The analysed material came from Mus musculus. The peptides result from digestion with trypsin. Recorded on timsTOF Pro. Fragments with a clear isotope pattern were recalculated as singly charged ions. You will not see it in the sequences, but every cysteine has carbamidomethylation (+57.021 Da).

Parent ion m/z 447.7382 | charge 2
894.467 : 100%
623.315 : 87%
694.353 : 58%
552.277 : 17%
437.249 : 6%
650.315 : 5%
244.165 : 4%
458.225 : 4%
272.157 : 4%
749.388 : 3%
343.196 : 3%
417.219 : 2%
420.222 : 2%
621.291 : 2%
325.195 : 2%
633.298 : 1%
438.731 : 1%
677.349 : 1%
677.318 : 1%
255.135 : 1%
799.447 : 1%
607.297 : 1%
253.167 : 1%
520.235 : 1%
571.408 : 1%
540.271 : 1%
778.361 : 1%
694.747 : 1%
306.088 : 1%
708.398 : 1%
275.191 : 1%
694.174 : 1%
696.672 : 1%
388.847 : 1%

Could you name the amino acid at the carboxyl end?
Arginine [R].

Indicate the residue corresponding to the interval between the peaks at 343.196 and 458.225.
A residue mass of 115.027, that of aspartate (D), matches the observed gap of 115.029.

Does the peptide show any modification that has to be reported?
Yes, it is modified: lactylation on K1.

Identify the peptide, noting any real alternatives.
K[Lactyl]AADYVR
Reliability: high, 90%

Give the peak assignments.
  894.467 precursor
  623.315 y_5
  694.353 y_6
  552.277 y_4
  437.249 y_3
  244.165 a_2
  458.225 b_4
  272.157 b_2
  343.196 b_3
  420.222 y_3-NH3
  621.291 b_5
  438.731 precursor-H2O^2
  677.318 y_6-NH3
  255.135 b_2-NH3

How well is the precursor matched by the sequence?
Theory gives m/z 447.7376; the error is then +1.3 ppm.

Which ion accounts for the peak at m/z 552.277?
Peak at m/z 552.277, assigned y_4: the last 4 residues (DYVR), charge 1+.

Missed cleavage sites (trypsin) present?
None were missed.